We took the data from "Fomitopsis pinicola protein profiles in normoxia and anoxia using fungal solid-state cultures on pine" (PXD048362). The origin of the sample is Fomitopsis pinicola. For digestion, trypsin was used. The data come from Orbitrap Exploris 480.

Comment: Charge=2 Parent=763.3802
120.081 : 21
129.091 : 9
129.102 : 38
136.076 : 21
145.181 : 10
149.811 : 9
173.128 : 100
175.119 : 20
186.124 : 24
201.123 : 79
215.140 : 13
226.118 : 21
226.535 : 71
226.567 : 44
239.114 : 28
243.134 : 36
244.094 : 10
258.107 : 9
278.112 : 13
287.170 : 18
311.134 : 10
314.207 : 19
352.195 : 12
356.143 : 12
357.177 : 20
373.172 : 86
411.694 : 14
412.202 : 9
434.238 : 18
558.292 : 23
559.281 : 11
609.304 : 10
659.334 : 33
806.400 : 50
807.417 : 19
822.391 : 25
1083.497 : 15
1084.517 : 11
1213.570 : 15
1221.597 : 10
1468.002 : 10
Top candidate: SILENYFTGKPQE [0.99]
Modified residues: none
Protein: Formate dehydrogenase (FOMPIDRAFT_1039841, S8G416)
Protein positions: 327-339
Precursor neutral mass: 1524.746 Da
Termini: one end was not made by the enzyme
Order taken from the database: S1-I2, N5-Y6, G9-K10, P11-E13
Marked peaks:
  373.172 y3
  558.292 y5
  659.334 y6
  806.400 y7
  1083.497 y9
  201.123 b2
  314.207 b3
  258.107 y2-H2O
  356.143 y3-NH3
  173.128 a2
  186.124 int. GK
  215.140 int. LE-CO
  226.118 int. PQ
  243.134 int. LE
  244.094 int. EN
  278.112 int. NY
  287.170 int. TGK
  357.177 int. LEN
  434.238 int. FTGK
  120.081 F immonium
  136.076 Y immonium